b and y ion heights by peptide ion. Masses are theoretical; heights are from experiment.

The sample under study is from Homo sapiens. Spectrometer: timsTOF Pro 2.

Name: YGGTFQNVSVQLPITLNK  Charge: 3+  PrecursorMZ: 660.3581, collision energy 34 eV
374.240 76 y3+
475.287 100 y4+
685.424 100 y6+
768.331 94 b7+
798.508 60 y7+
867.400 13 b8+
926.567 67 y8+
954.432 63 b9+
1053.500 65 b10+
1294.643 10 b12+

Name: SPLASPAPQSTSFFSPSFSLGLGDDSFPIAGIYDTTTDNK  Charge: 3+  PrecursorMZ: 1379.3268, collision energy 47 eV
456.245 68 b5+
578.278 72 y5+
794.353 86 y7+
936.479 85 b10+
957.416 100 y8+
1037.526 39 b11+
1150.550 58 y22++
1198.559 65 y11+
1316.127 71 y25++
1418.695 78 b14+
1505.727 62 b15+

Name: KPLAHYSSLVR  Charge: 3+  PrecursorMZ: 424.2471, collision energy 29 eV
387.271 13 y3+
410.276 30 b4+
431.233 33 y7++
466.751 45 y8++
474.303 16 y4+
523.293 33 y9++
547.335 31 b5+
561.336 53 y5+
571.819 27 y10++
724.399 100 y6+
861.458 34 y7+
884.462 16 b8+
932.495 32 y8+
1045.579 19 y9+